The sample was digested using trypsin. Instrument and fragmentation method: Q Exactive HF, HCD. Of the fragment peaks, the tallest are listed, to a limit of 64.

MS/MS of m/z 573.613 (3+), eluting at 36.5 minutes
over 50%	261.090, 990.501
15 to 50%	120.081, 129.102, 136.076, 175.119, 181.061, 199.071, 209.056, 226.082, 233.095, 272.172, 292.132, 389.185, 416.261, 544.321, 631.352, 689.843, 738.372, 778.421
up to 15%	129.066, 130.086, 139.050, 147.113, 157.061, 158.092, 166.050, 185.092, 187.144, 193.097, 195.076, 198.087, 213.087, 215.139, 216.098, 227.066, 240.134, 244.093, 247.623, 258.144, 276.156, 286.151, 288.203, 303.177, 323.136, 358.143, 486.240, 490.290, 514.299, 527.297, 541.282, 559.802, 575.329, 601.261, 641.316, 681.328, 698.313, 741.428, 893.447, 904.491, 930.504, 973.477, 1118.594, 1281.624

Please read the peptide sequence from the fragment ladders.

The precursor at m/z 573.613 with charge 3+ has a neutral mass of 1717.817 Da.

Take water plus a proton (19.018) as the start and read the y series from the C-terminus:
y1 175.119: +156.101 = R
y2 303.177: +128.058 = Q
y3 416.261: +113.084 = L/I
y4 544.321: +128.060 = Q
y5 631.352: +87.031 = S
y6 778.421: +147.069 = F
y7 893.447: +115.026 = D
y8 990.501: +97.054 = P
y9 1118.594: +128.093 = K
y10 1281.624: +163.030 = M(+31.99)
What remains between the final y ion and the whole peptide (MH+)? 437.20 = residues not identified by this step

These singly charged ions give only part of the sequence: <gap 437.20>M(diox)KPDFSQLQR. Mass does not tell L from I, so L stands for either.

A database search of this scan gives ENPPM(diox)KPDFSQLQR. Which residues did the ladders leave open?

Gap 437.20 -> ENPP (437.191)
Total: 1717.809 Da calculated, 1717.817 Da from the precursor.

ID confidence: probable, 90%
Marked peaks: 990.501 y8; 261.090 internal PM(diox); 175.119 y1; 778.421 y6; 226.082 b2-H2O; 631.352 y5; 292.132 internal M(diox)K; 120.081 Imm-F; 233.095 internal PM(diox)-CO; 738.372 y12 2+; 689.843 y11 2+; 416.261 y3; 389.185 internal PM(diox)K; 544.321 y4; 1118.594 y9; 303.177 y2; 486.240 internal PPM(diox)K; 559.802 y9 2+; 323.136 b3-H2O; 244.093 b2; 893.447 y7; 213.087 internal PD; 216.098 a2; 227.066 b2-NH3; 158.092 y1-NH3; 286.151 y2-NH3; 973.477 y8-NH3; 527.297 y4-NH3; 358.143 internal PPM(diox); 698.313 internal PPM(diox)KPD; 601.261 internal PM(diox)KPD; 1281.624 y10; 641.316 y10 2+; 185.092 internal PD-CO; 681.328 y11-NH3 2+